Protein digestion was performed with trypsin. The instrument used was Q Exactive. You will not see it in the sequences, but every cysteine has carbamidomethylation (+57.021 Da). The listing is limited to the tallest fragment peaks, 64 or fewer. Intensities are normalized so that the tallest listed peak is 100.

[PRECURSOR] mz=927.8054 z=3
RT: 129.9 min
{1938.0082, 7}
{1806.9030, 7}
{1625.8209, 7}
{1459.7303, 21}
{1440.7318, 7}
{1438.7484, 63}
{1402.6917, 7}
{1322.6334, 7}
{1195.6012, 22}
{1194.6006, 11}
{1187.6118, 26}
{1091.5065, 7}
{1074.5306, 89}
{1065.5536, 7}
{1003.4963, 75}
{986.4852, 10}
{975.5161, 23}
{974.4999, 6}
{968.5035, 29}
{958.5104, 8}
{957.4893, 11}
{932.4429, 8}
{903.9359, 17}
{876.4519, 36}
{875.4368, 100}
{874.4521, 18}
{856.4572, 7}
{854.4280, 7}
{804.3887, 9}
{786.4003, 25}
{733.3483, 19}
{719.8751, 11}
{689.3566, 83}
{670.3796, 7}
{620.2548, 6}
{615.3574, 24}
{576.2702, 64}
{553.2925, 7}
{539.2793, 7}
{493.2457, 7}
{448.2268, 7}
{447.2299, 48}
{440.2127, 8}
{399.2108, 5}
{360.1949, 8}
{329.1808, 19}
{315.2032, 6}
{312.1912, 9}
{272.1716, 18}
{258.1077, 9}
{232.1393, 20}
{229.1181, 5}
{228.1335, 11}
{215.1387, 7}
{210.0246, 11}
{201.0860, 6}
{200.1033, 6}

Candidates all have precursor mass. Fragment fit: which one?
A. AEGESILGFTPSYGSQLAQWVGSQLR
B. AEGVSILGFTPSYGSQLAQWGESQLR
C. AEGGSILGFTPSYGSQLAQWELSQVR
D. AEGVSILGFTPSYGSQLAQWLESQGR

D
The counts of b and y ions that match are 2 for A, 14 for B, 3 for C and 18 for D.

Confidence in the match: highly likely
Fragment ions: 200.1033 is int. AQ | 201.0860 is b2 | 232.1393 is y2 | 258.1077 is b3 | 329.1808 is int. SQL | 360.1949 is y3 | 447.2299 is y4 | 493.2457 is y8-H2O^2+ | 539.2793 is b6-H2O | 576.2702 is y5 | 670.3796 is b7 | 689.3566 is y6 | 856.4572 is b9-H2O | 874.4521 is b9 | 875.4368 is y7 | 903.9359 is y16^2+ | 957.4893 is b10-H2O | 975.5161 is b10 | 986.4852 is y8-NH3 | 1003.4963 is y8 | 1074.5306 is y9 | 1187.6118 is y10 | 1402.6917 is y12 | 1459.7303 is y13 | 1806.9030 is y16